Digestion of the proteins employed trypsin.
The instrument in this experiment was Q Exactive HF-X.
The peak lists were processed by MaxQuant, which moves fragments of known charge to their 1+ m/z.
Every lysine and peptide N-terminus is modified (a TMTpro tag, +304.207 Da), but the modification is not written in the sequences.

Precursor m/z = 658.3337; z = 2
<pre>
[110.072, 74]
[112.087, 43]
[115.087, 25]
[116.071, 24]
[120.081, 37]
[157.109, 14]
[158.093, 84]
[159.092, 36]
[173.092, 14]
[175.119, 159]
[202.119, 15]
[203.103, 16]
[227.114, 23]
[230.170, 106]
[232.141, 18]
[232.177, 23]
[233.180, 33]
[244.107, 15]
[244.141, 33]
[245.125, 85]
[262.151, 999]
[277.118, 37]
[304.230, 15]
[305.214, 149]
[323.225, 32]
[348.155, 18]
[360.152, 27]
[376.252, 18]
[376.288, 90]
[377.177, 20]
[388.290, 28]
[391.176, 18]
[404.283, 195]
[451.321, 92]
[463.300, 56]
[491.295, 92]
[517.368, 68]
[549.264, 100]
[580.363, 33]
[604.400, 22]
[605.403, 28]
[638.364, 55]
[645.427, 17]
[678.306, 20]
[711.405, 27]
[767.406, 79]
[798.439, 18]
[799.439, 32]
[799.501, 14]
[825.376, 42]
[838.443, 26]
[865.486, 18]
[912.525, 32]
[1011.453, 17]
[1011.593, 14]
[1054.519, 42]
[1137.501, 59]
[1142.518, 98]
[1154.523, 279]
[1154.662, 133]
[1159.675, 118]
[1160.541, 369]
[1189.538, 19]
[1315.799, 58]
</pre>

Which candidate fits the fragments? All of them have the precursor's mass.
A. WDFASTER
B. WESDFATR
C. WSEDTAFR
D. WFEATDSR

D fits best. b and y ion matches: 3 for A, 3 for B, 3 for C and 11 for D.

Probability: 0.99
Marked peaks: y1+ (175.119), y2+ (262.151), y3+ (377.177), y5+ (549.264), y6+ (678.306), y7+ (825.376), b1+ (491.295), b2+ (638.364), b3+ (767.406), b4+ (838.443), b6+ (1054.519), y1-H2O+ (157.109), y1-NH3+ (158.093), y2-H2O+ (244.141), y2-NH3+ (245.125), y3-NH3+ (360.152), a1+ (463.300), int. AT (173.092), int. FE (277.118), int. FEA (348.155), immonium R-NH3 (112.087), immonium F (120.081), immonium W (159.092), cleaved tag (305.214)